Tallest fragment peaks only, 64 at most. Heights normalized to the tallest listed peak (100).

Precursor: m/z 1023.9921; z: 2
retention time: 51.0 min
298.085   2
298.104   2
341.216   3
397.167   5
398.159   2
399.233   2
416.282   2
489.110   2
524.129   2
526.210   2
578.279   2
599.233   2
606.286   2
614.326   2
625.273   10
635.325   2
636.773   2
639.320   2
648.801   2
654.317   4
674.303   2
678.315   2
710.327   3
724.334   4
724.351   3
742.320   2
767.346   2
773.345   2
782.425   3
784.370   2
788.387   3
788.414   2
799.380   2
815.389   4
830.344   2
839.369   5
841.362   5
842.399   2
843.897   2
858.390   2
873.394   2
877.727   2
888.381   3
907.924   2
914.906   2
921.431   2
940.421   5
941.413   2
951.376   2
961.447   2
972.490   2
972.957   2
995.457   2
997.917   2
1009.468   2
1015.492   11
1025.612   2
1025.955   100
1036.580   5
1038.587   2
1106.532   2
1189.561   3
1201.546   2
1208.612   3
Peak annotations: {"y_6": 635.325, "y_11": 1208.612, "b_3 +C[Carbamidomethyl]HV": 397.167, "b_4 +E": 526.210, "b_5 +V": 625.273, "b_6 +V": 724.351, "b_7 +D": 839.369, "b_8 +T": 940.421, "p-17^2": 1015.492}
ID: C[Carbamidomethyl]HVEVVDTPDIFSSQVSK (90%)
Molecular formula: C88H139N23O31S | Calculated mass: 2045.9728 Da | Bonds covered: 7 of 17 | Source protein: GTPase IMAP family member 1 (GIMAP1, Q8WWP7) | Taxon: Homo sapiens | Measured neutral mass: 2045.970 Da | Residues the ladder does not order: C1-V3, P9-F12, S13-K18

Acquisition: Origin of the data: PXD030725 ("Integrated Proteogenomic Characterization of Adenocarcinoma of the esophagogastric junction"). The biological material was derived from Homo sapiens. The sample: material: esophagogastric junction tissue. Digestion protease: trypsin. MS instrument: autoflex.